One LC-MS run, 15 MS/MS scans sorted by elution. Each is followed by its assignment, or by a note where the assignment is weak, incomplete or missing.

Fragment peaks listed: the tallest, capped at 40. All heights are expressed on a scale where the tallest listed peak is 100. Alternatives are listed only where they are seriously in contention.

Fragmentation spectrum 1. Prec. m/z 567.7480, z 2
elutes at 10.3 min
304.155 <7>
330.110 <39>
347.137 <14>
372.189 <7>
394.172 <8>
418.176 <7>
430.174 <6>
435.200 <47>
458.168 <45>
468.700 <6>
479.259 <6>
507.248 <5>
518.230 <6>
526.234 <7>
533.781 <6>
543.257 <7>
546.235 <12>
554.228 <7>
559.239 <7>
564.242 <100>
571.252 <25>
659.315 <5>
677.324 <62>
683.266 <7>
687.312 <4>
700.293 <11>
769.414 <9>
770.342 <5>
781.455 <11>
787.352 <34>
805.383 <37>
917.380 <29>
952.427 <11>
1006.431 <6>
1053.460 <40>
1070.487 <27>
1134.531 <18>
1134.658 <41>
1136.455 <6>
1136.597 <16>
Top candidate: E(-h2o)AM(ox)QLEMER
Reliability: good
Modifications: dehydration on E1 and oxidation on M3 | Theoretical neutral mass: 1133.4845 Da | Matched intensity: 61% | Neutral mass: 1133.481 Da | Order not shown by the fragments: E1-A2, M7-R9
Peak labels: 435.200: y3; 564.242: y4; 677.324: y5; 805.383: y6; 952.427: y7; 330.110: b3; 458.168: b4; 571.252: b5; 700.293: b6; 418.176: y3-NH3; 546.235: y4-H2O; 659.315: y5-H2O; 1006.431: y8-NH3; 394.172: b4-CH4SO; 554.228: b5-NH3; 683.266: b6-NH3; 430.174: a4; 543.257: a5; 559.239: parent-NH3 2+; 347.137: int. AM(ox)Q

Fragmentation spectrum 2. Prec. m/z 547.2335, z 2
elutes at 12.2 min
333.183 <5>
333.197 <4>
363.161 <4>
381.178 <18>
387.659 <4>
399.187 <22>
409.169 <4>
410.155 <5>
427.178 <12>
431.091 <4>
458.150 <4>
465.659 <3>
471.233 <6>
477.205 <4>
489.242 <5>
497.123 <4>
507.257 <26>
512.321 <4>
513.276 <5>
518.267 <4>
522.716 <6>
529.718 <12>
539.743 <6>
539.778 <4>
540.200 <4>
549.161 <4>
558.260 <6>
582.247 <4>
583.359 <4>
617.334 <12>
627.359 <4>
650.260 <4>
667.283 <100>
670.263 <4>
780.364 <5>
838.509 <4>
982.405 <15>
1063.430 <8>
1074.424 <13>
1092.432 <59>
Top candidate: EDS(-h2o)IC(cam)SSWK
Reliability: tentative
Runners-up: ED(-h2o)SIC(cam)SSWK - speculative; E(-h2o)DSIC(cam)SSWK - speculative
Neutral mass: 1092.452 Da
Peak labels, taking the likeliest candidate: 333.197: y2; 507.257: y4; 667.283: y5; 780.364: y6; 427.178: b4; 489.242: y4-H2O; 650.260: y5-NH3; 409.169: b4-H2O; 399.187: a4

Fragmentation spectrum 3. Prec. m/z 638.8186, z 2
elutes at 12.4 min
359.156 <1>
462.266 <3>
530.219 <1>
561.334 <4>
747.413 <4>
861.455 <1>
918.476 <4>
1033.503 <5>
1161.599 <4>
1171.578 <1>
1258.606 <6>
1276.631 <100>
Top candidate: DKDGNWVTSVR
Reliability: firm
Modifications: none | Theoretical neutral mass: 1275.6208 Da | Matched intensity: 95% | Neutral mass: 1275.623 Da | Order not shown by the fragments: T8-R11
Peak labels: 462.266: y4; 561.334: y5; 747.413: y6; 861.455: y7; 918.476: y8; 1033.503: y9; 1161.599: y10; 359.156: b3; 530.219: b5; 1276.631: parent

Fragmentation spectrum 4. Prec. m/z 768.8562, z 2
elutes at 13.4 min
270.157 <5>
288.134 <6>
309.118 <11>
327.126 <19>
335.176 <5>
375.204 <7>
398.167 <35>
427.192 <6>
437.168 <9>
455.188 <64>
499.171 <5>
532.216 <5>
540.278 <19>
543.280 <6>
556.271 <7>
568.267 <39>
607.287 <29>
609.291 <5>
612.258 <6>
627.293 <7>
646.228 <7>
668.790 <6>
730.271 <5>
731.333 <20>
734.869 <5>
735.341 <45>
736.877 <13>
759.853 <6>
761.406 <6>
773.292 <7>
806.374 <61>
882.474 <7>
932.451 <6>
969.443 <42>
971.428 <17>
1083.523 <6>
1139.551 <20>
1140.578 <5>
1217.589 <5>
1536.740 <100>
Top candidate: EQS(-h2o)AGLYAQTMAER
Reliability: tentative
Runners-up: E(-h2o)QSAGLYAQTMAER - speculative
Neutral mass: 1535.698 Da
Peak labels, taking the likeliest candidate: 375.204: y3; 607.287: y5; 735.341: y6; 806.374: y7; 969.443: y8; 1139.551: y10; 327.126: b3; 398.167: b4; 455.188: b5; 568.267: b6; 731.333: b7; 309.118: b3-H2O; 427.192: a5; 540.278: a6; 759.853: parent-H2O 2+

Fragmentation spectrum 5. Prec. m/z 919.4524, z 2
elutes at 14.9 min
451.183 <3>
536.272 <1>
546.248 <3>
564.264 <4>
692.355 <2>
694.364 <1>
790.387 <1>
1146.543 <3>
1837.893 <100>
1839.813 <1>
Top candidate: ATYDLKPQMSAAEVADK
Reliability: good
Modifications: none | Theoretical neutral mass: 1836.8928 Da | Matched intensity: 99% | Neutral mass: 1836.890 Da | Order not shown by the fragments: A1-D4, P7-M9, S10-K17
Peak labels: 790.387: y8; 1146.543: y11; 694.364: y13 2+; 451.183: b4; 564.264: b5; 692.355: b6; 546.248: b5-H2O; 536.272: a5; 1837.893: parent

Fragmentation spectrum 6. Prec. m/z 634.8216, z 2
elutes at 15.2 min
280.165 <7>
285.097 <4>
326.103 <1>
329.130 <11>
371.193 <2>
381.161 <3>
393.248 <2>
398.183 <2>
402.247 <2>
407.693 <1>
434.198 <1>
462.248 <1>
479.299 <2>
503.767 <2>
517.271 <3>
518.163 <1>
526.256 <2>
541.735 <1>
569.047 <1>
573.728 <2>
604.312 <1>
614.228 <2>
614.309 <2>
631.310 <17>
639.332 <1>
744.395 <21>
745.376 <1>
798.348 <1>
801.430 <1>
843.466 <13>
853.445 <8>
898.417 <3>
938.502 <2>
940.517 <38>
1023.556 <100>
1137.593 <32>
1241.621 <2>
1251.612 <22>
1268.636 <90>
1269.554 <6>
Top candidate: MNT(-h2o)PVLNDNLR
Reliability: good
Modifications: dehydration on T3 | Theoretical neutral mass: 1267.6343 Da | Matched intensity: 82% | Neutral mass: 1267.629 Da | Order not shown by the fragments: N9-R11
Peak labels: 402.247: y3; 517.271: y4; 631.310: y5; 744.395: y6; 843.466: y7; 940.517: y8; 1023.556: y9; 1137.593: y10; 329.130: b3; 462.248: y8-NH3 2+; 503.767: y9-NH3 2+; 1268.636: parent; 280.165: int. T(-h2o)PV; 393.248: int. T(-h2o)PVL

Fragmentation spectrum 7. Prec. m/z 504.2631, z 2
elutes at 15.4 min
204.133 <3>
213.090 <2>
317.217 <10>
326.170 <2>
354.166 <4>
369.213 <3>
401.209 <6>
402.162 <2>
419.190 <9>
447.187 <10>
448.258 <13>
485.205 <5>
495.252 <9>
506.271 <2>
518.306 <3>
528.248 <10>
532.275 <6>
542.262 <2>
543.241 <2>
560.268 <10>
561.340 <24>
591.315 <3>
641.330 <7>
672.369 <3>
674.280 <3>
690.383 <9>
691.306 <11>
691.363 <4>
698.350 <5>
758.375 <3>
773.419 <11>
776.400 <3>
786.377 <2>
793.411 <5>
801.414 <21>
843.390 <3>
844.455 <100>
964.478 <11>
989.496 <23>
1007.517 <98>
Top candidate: YAT(-h2o)EIMLGK
Reliability: good
Modifications: dehydration on T3 | Theoretical neutral mass: 1006.5158 Da | Matched intensity: 72% | Neutral mass: 1006.512 Da | Order not shown by the fragments: G8-K9
Peak labels: 204.133: y2; 317.217: y3; 448.258: y4; 561.340: y5; 690.383: y6; 773.419: y7; 844.455: y8; 447.187: b4; 560.268: b5; 691.306: b6; 672.369: y6-H2O; 542.262: b5-H2O; 786.377: b7-H2O; 419.190: a4; 532.275: a5; 495.252: parent-H2O 2+; 1007.517: parent; 326.170: int. T(-h2o)EI

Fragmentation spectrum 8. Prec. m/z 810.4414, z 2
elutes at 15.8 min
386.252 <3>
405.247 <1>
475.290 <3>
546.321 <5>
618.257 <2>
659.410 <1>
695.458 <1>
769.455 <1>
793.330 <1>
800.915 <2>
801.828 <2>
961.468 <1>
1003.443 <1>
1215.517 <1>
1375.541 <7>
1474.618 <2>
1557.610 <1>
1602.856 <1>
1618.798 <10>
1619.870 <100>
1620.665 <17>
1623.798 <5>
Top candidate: TRKPVLDC(triox)IAASGLK
Reliability: tentative
Neutral mass: 1618.868 Da
Peak labels: 475.290: y5; 546.321: y6; 659.410: y7; 386.252: b3; 695.458: b6; 961.468: b8

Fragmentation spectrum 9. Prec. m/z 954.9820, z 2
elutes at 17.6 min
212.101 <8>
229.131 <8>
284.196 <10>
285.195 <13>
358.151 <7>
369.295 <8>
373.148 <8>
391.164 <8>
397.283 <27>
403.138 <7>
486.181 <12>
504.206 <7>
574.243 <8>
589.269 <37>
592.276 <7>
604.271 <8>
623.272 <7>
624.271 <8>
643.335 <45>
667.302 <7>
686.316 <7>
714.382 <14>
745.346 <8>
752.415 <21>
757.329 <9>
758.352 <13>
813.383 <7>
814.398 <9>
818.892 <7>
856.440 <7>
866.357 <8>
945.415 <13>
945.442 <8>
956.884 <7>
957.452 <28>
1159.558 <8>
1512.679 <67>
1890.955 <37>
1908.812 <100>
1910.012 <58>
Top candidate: GIILPEEGQEEAPEEIR
Reliability: fair
Neutral mass: 1907.949 Da
Peak labels: 643.335: y5; 714.382: y6; 1512.679: y13; 813.383: y14 2+; 284.196: b3; 397.283: b4; 752.415: b7

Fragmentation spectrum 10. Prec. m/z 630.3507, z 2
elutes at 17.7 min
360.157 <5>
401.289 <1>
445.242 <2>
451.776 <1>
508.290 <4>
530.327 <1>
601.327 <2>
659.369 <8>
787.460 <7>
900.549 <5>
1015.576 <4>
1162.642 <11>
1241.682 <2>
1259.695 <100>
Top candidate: PFDLKEEILR
Reliability: firm
Modifications: none | Theoretical neutral mass: 1258.6921 Da | Matched intensity: 97% | Neutral mass: 1258.687 Da | Order not shown by the fragments: I8-R10
Peak labels: 401.289: y3; 530.327: y4; 659.369: y5; 787.460: y6; 900.549: y7; 1015.576: y8; 508.290: y8 2+; 1162.642: y9; 360.157: b3; 601.327: b5; 1259.695: parent

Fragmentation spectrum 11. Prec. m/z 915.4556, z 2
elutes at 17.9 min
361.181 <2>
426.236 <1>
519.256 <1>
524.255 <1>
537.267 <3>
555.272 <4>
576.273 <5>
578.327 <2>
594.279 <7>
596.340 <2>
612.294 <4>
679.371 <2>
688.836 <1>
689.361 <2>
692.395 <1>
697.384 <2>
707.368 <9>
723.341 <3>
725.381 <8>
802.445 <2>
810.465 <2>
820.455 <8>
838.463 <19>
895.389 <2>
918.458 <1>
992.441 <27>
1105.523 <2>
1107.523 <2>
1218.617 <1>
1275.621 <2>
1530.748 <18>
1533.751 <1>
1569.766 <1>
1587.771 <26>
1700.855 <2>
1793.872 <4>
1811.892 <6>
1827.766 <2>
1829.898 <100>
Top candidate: ELGPGTGLLPGDQAYEGR
Reliability: firm
Modifications: none | Theoretical neutral mass: 1828.8955 Da | Matched intensity: 88% | Neutral mass: 1828.897 Da | Order not shown by the fragments: P4-G5, G11-D12, Q13-Y15, E16-R18
Peak labels: 361.181: y3; 723.341: y6; 895.389: y8; 992.441: y9; 1105.523: y10; 1218.617: y11; 1275.621: y12; 688.836: y13 2+; 1530.748: y15; 1587.771: y16; 1700.855: y17; 555.272: b6; 612.294: b7; 725.381: b8; 838.463: b9; 1569.766: y16-H2O; 537.267: b6-H2O; 594.279: b7-H2O; 707.368: b8-H2O; 820.455: b9-H2O; 697.384: a8; 810.465: a9; 1829.898: parent; 426.236: int. PGTGL

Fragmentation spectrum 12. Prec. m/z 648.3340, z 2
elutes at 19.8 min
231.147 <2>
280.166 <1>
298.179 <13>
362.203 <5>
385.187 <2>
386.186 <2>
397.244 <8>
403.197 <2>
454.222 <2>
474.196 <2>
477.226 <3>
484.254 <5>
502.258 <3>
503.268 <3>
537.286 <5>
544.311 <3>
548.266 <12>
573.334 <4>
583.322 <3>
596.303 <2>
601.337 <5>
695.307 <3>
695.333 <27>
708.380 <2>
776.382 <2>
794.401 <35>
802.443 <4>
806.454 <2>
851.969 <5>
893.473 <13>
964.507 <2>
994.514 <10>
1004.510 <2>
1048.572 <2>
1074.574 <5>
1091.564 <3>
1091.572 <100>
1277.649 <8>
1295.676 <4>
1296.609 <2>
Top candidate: GFPTVVFADASGK
Reliability: firm
Modifications: none | Theoretical neutral mass: 1294.6558 Da | Matched intensity: 78% | Neutral mass: 1294.653 Da | Order not shown by the fragments: G1-F2, A10-K13
Peak labels: 362.203: y4; 477.226: y5; 548.266: y6; 695.333: y7; 794.401: y8; 893.473: y9; 994.514: y10; 1091.572: y11; 403.197: b4; 502.258: b5; 601.337: b6; 776.382: y8-H2O; 537.286: y11-H2O 2+; 385.187: b4-H2O; 484.254: b5-H2O; 583.322: b6-H2O; 573.334: a6; 397.244: int. PTVV; 544.311: int. PTVVF

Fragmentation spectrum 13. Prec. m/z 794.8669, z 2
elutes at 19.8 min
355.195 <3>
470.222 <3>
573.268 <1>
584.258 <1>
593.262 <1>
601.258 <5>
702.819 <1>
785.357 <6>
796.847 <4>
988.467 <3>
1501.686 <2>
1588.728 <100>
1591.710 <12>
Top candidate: SPGIDMPGAAVEMEGK
Reliability: good
Modifications: none | Theoretical neutral mass: 1587.7273 Da | Matched intensity: 84% | Neutral mass: 1587.719 Da | Order not shown by the fragments: G3-I4, P7-V11, E12-K16
Peak labels: 593.262: y5; 988.467: y10; 702.819: y14 2+; 1501.686: y15; 355.195: b4; 470.222: b5; 601.258: b6; 573.268: a6; 1588.728: parent

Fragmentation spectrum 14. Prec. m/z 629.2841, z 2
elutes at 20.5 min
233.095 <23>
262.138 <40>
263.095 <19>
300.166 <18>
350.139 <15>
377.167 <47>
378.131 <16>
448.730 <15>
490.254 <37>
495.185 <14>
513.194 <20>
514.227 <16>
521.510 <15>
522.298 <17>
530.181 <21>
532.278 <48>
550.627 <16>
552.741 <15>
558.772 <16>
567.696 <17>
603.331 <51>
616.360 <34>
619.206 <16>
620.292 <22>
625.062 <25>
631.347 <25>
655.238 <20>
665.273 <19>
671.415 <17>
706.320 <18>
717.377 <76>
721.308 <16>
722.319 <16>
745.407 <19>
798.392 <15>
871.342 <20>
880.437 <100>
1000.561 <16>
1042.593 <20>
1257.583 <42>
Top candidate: DN(deam)FYNILDDK
Reliability: firm
Modifications: deamidation on N2 | Theoretical neutral mass: 1256.5561 Da | Matched intensity: 41% | Neutral mass: 1256.554 Da | Order not shown by the fragments: D1-F3, D9-K10
Peak labels: 262.138: y2; 377.167: y3; 490.254: y4; 603.331: y5; 717.377: y6; 880.437: y7; 378.131: b3; 655.238: b5; 350.139: a3; 620.292: parent-H2O 2+

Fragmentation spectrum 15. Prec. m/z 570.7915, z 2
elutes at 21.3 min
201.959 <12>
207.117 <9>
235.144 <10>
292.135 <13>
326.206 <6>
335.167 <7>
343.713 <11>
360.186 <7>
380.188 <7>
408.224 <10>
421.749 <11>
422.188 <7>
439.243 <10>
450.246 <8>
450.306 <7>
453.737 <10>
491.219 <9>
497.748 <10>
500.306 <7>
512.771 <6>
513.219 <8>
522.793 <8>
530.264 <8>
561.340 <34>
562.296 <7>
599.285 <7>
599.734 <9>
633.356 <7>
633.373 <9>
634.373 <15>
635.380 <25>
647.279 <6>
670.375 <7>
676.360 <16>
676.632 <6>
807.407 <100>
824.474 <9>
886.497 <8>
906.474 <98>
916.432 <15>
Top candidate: AYVMDLIGMK
Reliability: good
Modifications: none | Theoretical neutral mass: 1139.5719 Da | Matched intensity: 45% | Neutral mass: 1139.568 Da | Order not shown by the fragments: A1-Y2, L6-K10
Peak labels: 561.340: y5; 676.360: y6; 807.407: y7; 906.474: y8; 453.737: y8 2+

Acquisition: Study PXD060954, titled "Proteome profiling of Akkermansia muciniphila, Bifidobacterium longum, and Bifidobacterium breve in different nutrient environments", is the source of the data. Species sampled: Akkermansia muciniphila ATCC BAA-835. Experimental condition: strain: ATCC BAA-835; treatment: monoculture; medium: BHI base medium; material: cell pellet; time: 24 h. The protease used was trypsin. MS instrument: timsTOF Pro.